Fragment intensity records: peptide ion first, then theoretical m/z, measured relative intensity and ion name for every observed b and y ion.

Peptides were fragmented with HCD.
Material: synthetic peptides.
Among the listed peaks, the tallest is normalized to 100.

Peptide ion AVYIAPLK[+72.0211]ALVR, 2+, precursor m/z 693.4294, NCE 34
(171.113 15)[b(2)] (175.119 14)[y(1)] (334.176 37)[b(3)] (387.271 2)[y(3)] (434.784 13)[y(7)++]
(447.260 6)[b(4)] (458.309 6)[y(4)] (470.303 3)[y(8)++] (608.377 2)[y(10)++] (658.425 7)[y(5)]
(771.509 5)[y(6)] (868.561 100)[y(7)] (939.599 59)[y(8)] (1052.683 19)[y(9)] (1215.746 11)[y(10)]

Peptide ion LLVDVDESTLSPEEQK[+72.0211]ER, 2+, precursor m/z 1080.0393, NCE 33
(175.119 10)[y(1)] (227.175 42)[b(2)] (304.162 4)[y(2)] (326.244 5)[b(3)] (441.271 22)[b(4)]
(504.278 7)[y(3)] (540.339 5)[b(5)] (632.336 14)[y(4)] (655.366 4)[b(6)] (761.379 12)[y(5)]
(784.409 5)[b(7)] (890.421 3)[y(6)] (972.488 1)[b(9)] (987.474 100)[y(7)] (1074.506 99)[y(8)]
(1187.590 35)[y(9)] (1288.638 30)[y(10)] (1375.670 37)[y(11)] (1504.713 19)[y(12)] (1619.740 35)[y(13)]
(1718.808 9)[y(14)] (1833.835 11)[y(15)] (1932.903 2)[y(16)]

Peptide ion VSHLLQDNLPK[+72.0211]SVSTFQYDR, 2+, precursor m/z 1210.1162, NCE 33
(175.119 24)[y(1)] (324.167 70)[b(3)] (437.251 43)[b(4)] (550.335 19)[b(5)] (793.420 11)[b(7)]
(907.463 12)[b(8)] (916.416 18)[y(7)] (1020.547 20)[b(9)] (1102.516 12)[y(9)] (1399.685 100)[y(11)]
(1512.769 15)[y(12)] (1626.812 19)[y(13)] (1869.898 17)[y(15)] (1982.982 18)[y(16)]

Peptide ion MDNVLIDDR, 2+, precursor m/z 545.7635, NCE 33
(175.119 100)[y(1)] (247.075 17)[b(2)] (290.146 62)[y(2)] (361.118 26)[b(3)] (405.173 14)[y(3)]
(518.257 28)[y(4)] (631.341 56)[y(5)] (730.409 7)[y(6)] (844.452 7)[y(7)] (959.479 12)[y(8)]

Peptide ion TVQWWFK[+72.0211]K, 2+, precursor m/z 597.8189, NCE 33
(147.113 85)[y(1)] (201.123 50)[b(2)] (329.182 58)[b(3)] (347.229 100)[y(2)] (515.261 55)[b(4)]
(680.377 62)[y(4)]

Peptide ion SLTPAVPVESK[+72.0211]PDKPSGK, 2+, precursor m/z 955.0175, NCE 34
(147.113 11)[y(1)] (201.123 22)[b(2)] (302.171 17)[b(3)] (388.219 24)[y(4)] (516.314 13)[y(5)]
(569.329 12)[b(6)] (670.856 15)[y(12)++] (728.394 55)[y(7)] (804.436 9)[y(15)++] (1015.542 14)[y(9)]
(1144.584 11)[y(10)] (1340.706 100)[y(12)] (1607.864 13)[y(15)]

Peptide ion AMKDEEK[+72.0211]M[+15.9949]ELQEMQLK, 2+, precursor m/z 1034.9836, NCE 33
(147.113 67)[y(1)] (260.197 87)[y(2)] (388.255 72)[y(3)] (446.207 83)[b(4)] (519.296 100)[y(4)]
(575.249 45)[b(5)] (648.339 78)[y(5)] (704.292 55)[b(6)] (776.397 69)[y(6)] (889.481 61)[y(7)]
(904.408 43)[b(7)] (1165.559 57)[y(9)] (1293.570 46)[b(10)]

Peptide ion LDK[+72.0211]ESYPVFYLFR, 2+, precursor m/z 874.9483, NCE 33
(175.119 13)[y(1)] (229.118 6)[b(2)] (322.187 6)[y(2)] (429.234 22)[b(3)] (435.271 7)[y(3)]
(558.277 4)[b(4)] (598.335 11)[y(4)] (645.309 3)[b(5)] (745.403 11)[y(5)] (844.472 5)[y(6)]
(905.425 2)[b(7)] (941.524 100)[y(7)] (1104.588 19)[y(8)] (1191.620 47)[y(9)] (1320.662 28)[y(10)]
(1520.778 5)[y(11)]

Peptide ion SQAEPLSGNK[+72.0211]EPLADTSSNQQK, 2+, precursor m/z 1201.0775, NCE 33
(216.098 41)[b(2)] (287.135 38)[b(3)] (416.178 15)[b(4)] (604.305 15)[y(5)] (691.337 15)[y(6)]
(792.385 29)[y(7)] (907.412 24)[y(8)] (978.449 20)[y(9)] (993.492 25)[y(18)++] (1188.585 100)[y(11)]
(1317.628 19)[y(12)] (1517.744 17)[y(13)] (1775.841 11)[y(16)]

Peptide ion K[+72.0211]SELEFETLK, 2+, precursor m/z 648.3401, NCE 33
(147.113 28)[y(1)] (260.197 18)[y(2)] (288.155 36)[b(2)] (330.166 5)[b(5)++] (361.245 36)[y(3)]
(417.198 43)[b(3)] (490.287 17)[y(4)] (530.282 7)[b(4)] (637.356 41)[y(5)] (659.325 8)[b(5)]
(766.398 35)[y(6)] (879.482 46)[y(7)] (1008.525 72)[y(8)] (1095.557 100)[y(9)]

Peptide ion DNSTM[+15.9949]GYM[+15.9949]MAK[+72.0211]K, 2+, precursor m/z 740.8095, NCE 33
(147.113 100)[y(1)] (230.077 60)[b(2)] (347.229 45)[y(2)] (418.266 40)[y(3)] (532.235 18)[y(8)++]
(696.342 44)[y(5)] (916.427 62)[y(7)] (1063.462 30)[y(8)]

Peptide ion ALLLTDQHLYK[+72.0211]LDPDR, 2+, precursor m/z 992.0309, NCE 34
(175.119 24)[y(1)] (185.128 24)[b(2)] (290.146 1)[y(2)] (298.213 25)[b(3)] (387.199 100)[y(3)]
(411.297 3)[b(4)] (502.226 6)[y(4)] (512.344 2)[b(5)] (614.820 3)[y(9)++] (615.310 6)[y(5)]
(627.371 1)[b(6)] (678.849 1)[y(10)++] (736.362 1)[y(11)++] (755.430 2)[b(7)] (786.886 4)[y(12)++]
(815.426 10)[y(6)] (843.428 5)[y(13)++] (847.462 1)[b(14)++] (892.489 10)[b(8)] (899.970 2)[y(14)++]
(956.512 1)[y(15)++] (978.489 23)[y(7)] (1005.573 7)[b(9)] (1091.573 20)[y(8)] (1168.636 4)[b(10)]
(1228.632 18)[y(9)] (1356.691 9)[y(10)] (1368.752 4)[b(11)] (1471.718 11)[y(11)] (1481.836 2)[b(12)]
(1572.765 16)[y(12)] (1596.863 5)[b(13)] (1685.849 6)[y(13)] (1798.933 2)[y(14)] (1808.943 1)[b(15)]